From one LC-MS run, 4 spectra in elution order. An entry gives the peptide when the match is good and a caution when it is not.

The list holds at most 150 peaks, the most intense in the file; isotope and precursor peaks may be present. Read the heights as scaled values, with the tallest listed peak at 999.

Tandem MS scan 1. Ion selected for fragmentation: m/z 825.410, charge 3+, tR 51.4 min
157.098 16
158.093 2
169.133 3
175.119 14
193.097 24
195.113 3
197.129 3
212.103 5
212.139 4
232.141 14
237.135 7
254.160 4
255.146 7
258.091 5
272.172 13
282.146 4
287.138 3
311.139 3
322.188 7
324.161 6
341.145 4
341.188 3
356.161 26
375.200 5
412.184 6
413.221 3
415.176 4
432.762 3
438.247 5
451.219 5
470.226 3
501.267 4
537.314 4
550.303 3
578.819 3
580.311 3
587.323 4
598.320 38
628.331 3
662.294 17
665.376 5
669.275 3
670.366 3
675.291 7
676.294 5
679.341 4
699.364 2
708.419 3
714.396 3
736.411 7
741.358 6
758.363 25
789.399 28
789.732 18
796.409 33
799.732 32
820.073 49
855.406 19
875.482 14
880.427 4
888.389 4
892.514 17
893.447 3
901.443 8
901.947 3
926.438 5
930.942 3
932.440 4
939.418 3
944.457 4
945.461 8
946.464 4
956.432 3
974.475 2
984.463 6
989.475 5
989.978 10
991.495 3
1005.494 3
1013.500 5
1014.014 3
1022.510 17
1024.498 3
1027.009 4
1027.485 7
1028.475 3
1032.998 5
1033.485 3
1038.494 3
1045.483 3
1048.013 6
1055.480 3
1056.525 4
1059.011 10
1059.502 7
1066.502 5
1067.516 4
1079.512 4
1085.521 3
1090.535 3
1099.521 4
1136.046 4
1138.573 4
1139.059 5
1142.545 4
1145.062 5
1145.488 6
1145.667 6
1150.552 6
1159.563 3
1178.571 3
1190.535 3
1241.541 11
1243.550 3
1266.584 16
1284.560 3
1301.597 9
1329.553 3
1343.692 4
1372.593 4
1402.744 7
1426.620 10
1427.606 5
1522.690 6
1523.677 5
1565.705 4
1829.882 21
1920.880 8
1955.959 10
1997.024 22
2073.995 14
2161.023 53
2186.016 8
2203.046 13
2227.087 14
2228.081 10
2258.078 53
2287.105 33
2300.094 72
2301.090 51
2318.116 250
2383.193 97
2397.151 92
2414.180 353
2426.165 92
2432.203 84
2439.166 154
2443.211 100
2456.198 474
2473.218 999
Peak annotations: no assignments
Plausible peptides: no reliable match

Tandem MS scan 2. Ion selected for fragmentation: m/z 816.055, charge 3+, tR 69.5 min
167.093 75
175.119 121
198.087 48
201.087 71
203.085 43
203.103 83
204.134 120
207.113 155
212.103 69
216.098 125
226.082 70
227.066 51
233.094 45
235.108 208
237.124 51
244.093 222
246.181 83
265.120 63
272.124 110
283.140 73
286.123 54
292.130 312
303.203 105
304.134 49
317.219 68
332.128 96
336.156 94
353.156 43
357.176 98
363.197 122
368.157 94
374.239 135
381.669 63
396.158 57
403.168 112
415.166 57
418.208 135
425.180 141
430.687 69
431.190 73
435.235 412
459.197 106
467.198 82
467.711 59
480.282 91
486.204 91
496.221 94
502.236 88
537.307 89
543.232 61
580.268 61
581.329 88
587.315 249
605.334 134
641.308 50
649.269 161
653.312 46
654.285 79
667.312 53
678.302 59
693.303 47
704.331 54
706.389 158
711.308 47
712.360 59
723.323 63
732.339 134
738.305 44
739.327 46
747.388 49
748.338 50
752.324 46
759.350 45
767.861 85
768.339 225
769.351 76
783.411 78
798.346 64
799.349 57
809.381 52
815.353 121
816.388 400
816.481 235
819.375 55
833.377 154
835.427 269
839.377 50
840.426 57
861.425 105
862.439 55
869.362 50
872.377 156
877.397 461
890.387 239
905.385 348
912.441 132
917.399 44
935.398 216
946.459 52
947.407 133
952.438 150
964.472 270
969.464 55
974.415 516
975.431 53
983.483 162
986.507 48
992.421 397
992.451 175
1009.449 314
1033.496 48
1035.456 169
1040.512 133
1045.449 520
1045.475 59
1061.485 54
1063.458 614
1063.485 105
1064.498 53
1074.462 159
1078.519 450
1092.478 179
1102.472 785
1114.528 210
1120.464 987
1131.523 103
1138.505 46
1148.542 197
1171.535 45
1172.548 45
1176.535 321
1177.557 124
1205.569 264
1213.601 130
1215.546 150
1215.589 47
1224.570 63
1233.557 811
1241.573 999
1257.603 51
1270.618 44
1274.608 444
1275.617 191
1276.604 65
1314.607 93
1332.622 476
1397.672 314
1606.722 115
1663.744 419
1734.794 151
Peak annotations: y2 +VK = 246.181 | y3 +A = 317.219 | y4 +Y = 480.282 | y5 +T = 581.329 | y6 +M = 712.360 | y7 +A = 783.411 | y8 +E = 912.441 | y9 +A = 983.483 | y10 +M = 1114.528 | y11 +V = 1213.601 | b3 +(cam)-TEH = 425.180 | b5 +TQ = 654.285 | b6 +N = 768.339 | b7 +H = 905.385 | b8 +S = 992.421 | b9 +Q = 1120.464 | b10 +I = 1233.557 | b11 +V = 1332.622 | b12^2+ +M = 732.339 | b13^2+ +A = 767.861 | b14 +E = 1663.744 | b15 +A = 1734.794 | y17-NH3^2+ = 952.438 | b8-H2O = 974.415 | b9-H2O = 1102.472 | b10-H2O = 1215.546 | b11-H2O = 1314.607 | b12-H2O^2+ = 723.323 | b13-NH3^2+ = 759.350 | b17-NH3^2+ = 975.431 | b19-NH3^2+ = 1092.478 | a7 = 877.397 | a10 = 1205.569 | AEA internal = 272.124 | AMT-H2O internal = 286.123 | AMT internal = 304.134 | MAE internal = 332.128 | TYA internal = 336.156 | HSQ internal = 353.156 | EHT internal = 368.157 | MTY internal = 396.158 | MAEA internal = 403.168 | QNHS internal = 467.198
Plausible peptides:
- (cam)-TEHTQNHSQIVMAEAMTYAVK - 0.65
- TEH(cam)TQNHSQIVMAEAMTYAVK - 0.10

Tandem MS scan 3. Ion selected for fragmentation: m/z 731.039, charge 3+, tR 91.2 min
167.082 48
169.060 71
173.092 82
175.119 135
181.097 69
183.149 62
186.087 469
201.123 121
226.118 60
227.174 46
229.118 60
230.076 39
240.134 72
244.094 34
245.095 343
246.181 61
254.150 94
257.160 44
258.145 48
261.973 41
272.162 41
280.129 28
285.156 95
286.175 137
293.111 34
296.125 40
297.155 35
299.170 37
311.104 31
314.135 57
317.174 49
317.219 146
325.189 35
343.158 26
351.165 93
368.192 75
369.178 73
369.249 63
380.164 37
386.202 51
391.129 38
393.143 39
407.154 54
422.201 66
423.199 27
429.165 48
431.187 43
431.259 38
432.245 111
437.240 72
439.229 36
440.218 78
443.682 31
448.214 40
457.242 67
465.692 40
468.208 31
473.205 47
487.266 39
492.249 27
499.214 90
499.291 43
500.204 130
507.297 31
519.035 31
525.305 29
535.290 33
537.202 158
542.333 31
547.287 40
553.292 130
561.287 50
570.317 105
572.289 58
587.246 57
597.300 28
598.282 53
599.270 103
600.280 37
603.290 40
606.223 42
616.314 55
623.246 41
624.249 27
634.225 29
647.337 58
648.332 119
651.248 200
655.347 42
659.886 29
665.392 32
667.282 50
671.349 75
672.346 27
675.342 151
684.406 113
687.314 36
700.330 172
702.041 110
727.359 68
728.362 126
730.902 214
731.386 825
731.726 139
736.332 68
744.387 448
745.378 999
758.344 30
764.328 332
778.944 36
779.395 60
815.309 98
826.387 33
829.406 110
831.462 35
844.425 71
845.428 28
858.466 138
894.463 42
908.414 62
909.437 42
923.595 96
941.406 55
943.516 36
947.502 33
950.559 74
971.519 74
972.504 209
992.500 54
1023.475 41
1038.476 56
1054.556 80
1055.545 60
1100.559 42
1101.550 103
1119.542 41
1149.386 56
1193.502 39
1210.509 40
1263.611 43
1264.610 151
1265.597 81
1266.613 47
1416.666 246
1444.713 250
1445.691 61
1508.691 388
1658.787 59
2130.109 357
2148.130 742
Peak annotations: y2 +VK = 246.181 | y3 +A = 317.219 | y4 +N(deam) = 432.245 | y5 +E = 561.287 | y6 +S = 648.332 | y7 +P = 745.378 | y8 +L = 858.466 | y9 +N = 972.504 | y10 +E = 1101.550 | y11 +Y = 1264.610 | y13 +PM(ox) = 1508.691 | b2 +AN = 186.087 | b3 +V = 285.156 | b4 +T = 386.202 | b5 +A = 457.242 | b6 +L = 570.317 | y7-H2O = 727.359 | y16-H2O^2+ = 894.463 | b2-NH3 = 169.060 | b4-H2O = 368.192 | b4-NH3 = 369.178 | b5-H2O = 439.229 | b5-NH3 = 440.218 | b6-NH3 = 553.292 | b7-H2O = 665.392 | a3 = 257.160 | a6 = 542.333 | VTA-H2O internal = 254.150 | VTA internal = 272.162 | TAL internal = 286.175 | PSE-H2O internal = 296.125 | PSE internal = 314.135 | NLP internal = 325.189 | YEN internal = 407.154 | PSEN(deam) internal = 429.165 | PM(ox)YE internal = 537.202 | PSEN(deam)AV internal = 599.270 | PM(ox)YEN internal = 651.248 | PM(ox)YENL internal = 764.328
Plausible peptides:
- ANVTALLPM(ox)YENLPSEN(deam)AVK - 0.90
- ANVTALLP(ox)MYENLPSEN(deam)AVK - 0.05
Calculated mass: 2190.0878 Da

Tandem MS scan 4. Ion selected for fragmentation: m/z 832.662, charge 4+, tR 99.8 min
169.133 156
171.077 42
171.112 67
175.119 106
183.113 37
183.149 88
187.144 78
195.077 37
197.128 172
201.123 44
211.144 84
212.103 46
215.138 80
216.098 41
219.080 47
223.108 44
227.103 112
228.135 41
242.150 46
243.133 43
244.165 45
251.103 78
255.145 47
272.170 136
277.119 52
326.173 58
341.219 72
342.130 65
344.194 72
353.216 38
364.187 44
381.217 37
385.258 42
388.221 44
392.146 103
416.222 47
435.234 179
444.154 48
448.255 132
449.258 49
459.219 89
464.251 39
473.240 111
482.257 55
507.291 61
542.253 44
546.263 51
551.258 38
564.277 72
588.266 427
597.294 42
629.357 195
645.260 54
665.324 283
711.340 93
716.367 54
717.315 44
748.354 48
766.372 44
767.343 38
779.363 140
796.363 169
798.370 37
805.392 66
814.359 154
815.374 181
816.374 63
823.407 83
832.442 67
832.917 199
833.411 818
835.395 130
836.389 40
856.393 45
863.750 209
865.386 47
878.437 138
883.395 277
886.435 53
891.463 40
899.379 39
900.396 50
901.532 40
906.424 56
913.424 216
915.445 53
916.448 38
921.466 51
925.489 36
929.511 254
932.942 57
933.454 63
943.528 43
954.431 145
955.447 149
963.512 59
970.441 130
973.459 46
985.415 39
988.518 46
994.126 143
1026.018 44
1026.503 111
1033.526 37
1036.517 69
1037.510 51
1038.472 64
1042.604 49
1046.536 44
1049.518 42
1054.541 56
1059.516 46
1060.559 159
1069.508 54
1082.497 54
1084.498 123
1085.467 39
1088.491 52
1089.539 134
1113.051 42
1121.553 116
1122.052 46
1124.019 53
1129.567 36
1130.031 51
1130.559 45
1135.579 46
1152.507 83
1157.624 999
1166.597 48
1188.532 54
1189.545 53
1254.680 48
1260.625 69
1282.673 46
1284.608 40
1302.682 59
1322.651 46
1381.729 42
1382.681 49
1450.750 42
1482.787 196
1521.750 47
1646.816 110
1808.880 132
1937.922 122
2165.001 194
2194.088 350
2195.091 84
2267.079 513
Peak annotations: y1 +R = 175.119 | y2 +P = 272.170 | y3 +Y = 435.234 | y4 +E = 564.277 | y5 +T = 665.324 | y6 +M = 796.363 | y7 +S = 883.395 | y8 +A = 954.431 | b4 = 353.216 | b9 = 970.441 | b10 +V = 1069.508 | y2-NH3 = 255.145 | y4-H2O = 546.263 | y7-H2O = 865.386 | y20-CH4SO = 2194.088 | y20-CH4SO M+1 = 2195.091
Plausible peptides:
- GVPVFEDPEVPPPRPTSPVLDM(ox)ASMTEYPR selected as M+1 - 0.65

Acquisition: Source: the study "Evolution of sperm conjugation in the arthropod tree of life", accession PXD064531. The sample: organism: Cuerna striata; material: spermatostyles (pooled from several males); extract: SDS-PAGE gel slice, in-gel tryptic digest; fraction: gel slice 2. Protein cleavage by trypsin. The measurements were made on Orbitrap Fusion Lumos.